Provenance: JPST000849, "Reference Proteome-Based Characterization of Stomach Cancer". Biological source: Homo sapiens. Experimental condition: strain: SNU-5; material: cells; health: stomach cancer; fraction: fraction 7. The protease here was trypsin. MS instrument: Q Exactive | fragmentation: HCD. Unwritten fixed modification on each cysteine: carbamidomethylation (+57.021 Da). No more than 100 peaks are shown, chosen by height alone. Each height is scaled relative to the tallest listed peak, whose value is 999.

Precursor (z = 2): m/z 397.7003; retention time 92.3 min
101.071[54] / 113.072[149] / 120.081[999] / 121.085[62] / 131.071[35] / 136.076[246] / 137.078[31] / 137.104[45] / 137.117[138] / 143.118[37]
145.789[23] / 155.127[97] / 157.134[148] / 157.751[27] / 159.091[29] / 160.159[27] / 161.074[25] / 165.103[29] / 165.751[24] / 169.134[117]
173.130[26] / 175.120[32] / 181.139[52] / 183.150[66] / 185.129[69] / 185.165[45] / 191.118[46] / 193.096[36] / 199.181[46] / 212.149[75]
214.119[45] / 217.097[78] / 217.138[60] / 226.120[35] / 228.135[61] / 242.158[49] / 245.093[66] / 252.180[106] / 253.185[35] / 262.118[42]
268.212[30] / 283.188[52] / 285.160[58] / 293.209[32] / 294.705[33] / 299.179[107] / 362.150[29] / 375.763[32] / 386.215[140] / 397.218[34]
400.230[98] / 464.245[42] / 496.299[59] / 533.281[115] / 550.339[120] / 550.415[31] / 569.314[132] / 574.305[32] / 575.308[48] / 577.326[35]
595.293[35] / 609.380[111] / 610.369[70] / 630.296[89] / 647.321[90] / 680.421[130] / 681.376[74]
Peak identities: F immonium = 120.081; F immonium iso1 = 121.085; y1-H2O = 137.117; y1 = 155.127; y2 = 242.158; b2-NH3 = 245.093; b2 = 262.118; y3 = 299.179; y4 = 386.215; y5 = 533.281; y6-NH3 = 630.296; y6 = 647.321
Best match: FNFSGSK[+8.0142]
Confidence: 0.99
Close rivals: none
Mods: a heavy SILAC label on K7; Chemical formula: C30[13C]6H51N7[15N]2O11; Mass error: +1.3 ppm; From protein: Neuroblast differentiation-associated protein AHNAK (AHNAK, Q09666); Protein positions: 3357-3363; Species: Homo sapiens